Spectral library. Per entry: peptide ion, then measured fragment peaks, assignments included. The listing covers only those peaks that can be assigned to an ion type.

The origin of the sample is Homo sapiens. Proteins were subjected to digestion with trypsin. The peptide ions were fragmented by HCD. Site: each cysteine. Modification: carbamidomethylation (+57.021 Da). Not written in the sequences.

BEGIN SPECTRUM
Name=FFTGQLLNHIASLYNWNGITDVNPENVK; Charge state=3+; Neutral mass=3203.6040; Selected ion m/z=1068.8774
| m/z | intensité | attribution |
| ---: | ---: | ---: |
| 246.182 | 5 | y2 |
| 267.150 | 20 | a2 |
| 273.134 | 6 | internal NW-CO |
| 278.114 | 8 | internal YN |
| 295.145 | 10 | b2 |
| 301.129 | 11 | internal NW |
| 341.147 | 14 | internal NPE |
| 343.197 | 5 | y3-NH3 |
| 360.225 | 15 | y3 |
| 365.192 | 6 | internal LNH |
| 396.192 | 6 | b3 |
| 440.212 | 9 | internal VNPE |
| 472.196 | 5 | internal NWNG |
| 569.296 | 9 | y5-NH3 |
| 586.321 | 79 | y5 |
| 683.342 | 5 | y6-NH3 |
| 694.354 | 5 | b6 |
| 700.364 | 38 | y6 |
| 799.433 | 28 | y7 |
| 914.458 | 23 | y8 |
| 953.490 | 5 | b16 2+ |
| 953.985 | 8 | b16 2+ iso1 |
| 1015.508 | 100 | y9 |
| 1039.019 | 7 | b18 2+ |
| 1058.543 | 11 | b9 |
| 1128.590 | 13 | y10 |
| 1171.628 | 15 | b10 |
| 1185.615 | 47 | y11 |
| 1242.665 | 25 | b11 |
| 1282.640 | 8 | y12-NH3 |
| 1299.661 | 38 | y12 |
| 1311.689 | 9 | b12-H2O |
| 1312.696 | 10 | b12-H2O iso1 |
| 1329.693 | 11 | b12 |
| 1424.771 | 14 | b13-H2O |
| 1425.768 | 15 | b13-NH3 |
| 1442.793 | 15 | b13 |
| 1485.746 | 15 | y13 |
| 1599.777 | 8 | y14 |
| 1605.857 | 14 | b14 |
| 1719.889 | 14 | b15 |
END SPECTRUM
Match probability: 99%

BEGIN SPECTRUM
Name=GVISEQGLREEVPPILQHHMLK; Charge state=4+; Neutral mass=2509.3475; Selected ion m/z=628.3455
| m/z | intensité | attribution |
| ---: | ---: | ---: |
| 173.129 | 7 | internal IS-CO |
| 201.124 | 9 | internal IS |
| 260.197 | 7 | y2 |
| 270.182 | 6 | b3 |
| 308.198 | 6 | internal PPI |
| 391.237 | 6 | y3 |
| 528.299 | 13 | y4 |
| 558.824 | 12 | y9 2+ |
| 607.350 | 100 | y10 2+ |
| 665.357 | 14 | y5 |
| 671.343 | 5 | b7 |
| 675.709 | 6 | y17 3+ |
| 686.397 | 5 | internal PPILQH |
| 718.719 | 7 | y18 3+ |
| 719.054 | 11 | y18 3+ iso1 |
| 747.731 | 31 | y19 3+ |
| 785.429 | 9 | y20 3+ |
| 785.762 | 15 | y20 3+ iso1 |
| 793.426 | 8 | y6 |
| 906.499 | 19 | y7 |
| 1019.586 | 7 | y8 |
| 1116.641 | 31 | y9 |
| 1213.691 | 19 | y10 |
END SPECTRUM
Match probability: 99%

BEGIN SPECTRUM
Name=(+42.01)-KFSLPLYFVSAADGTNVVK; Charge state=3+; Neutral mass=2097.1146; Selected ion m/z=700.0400
| m/z | intensité | attribution |
| ---: | ---: | ---: |
| 120.082 | 100 | F immonium |
| 129.103 | 17 | y1-H2O |
| 130.087 | 10 | y1-NH3 |
| 131.082 | 13 | internal SA-CO |
| 136.076 | 54 | Y immonium |
| 147.114 | 13 | y1 |
| 159.078 | 14 | internal SA |
| 187.073 | 13 | internal AD |
| 246.182 | 12 | y2 |
| 283.146 | 6 | internal YF-CO |
| 311.141 | 6 | internal YF |
| 372.190 | 8 | internal GTNV |
| 374.211 | 8 | internal PLY |
| 446.254 | 8 | b7 2+ |
| 459.295 | 7 | y4 |
| 521.280 | 8 | internal PLYF |
| 560.344 | 7 | y5 |
| 617.365 | 52 | y6 |
| 620.345 | 7 | internal PLYFV |
| 728.437 | 17 | b6 |
| 732.393 | 48 | y7 |
| 785.416 | 6 | y8-H2O |
| 803.430 | 66 | y8 |
| 873.491 | 16 | b7-H2O |
| 874.468 | 34 | y9 |
| 891.501 | 29 | b7 |
| 943.493 | 7 | y10-H2O |
| 944.480 | 6 | y10-NH3 |
| 961.501 | 70 | y10 |
| 1020.558 | 7 | b8-H2O |
| 1060.570 | 12 | y11 |
END SPECTRUM
Match probability: 90%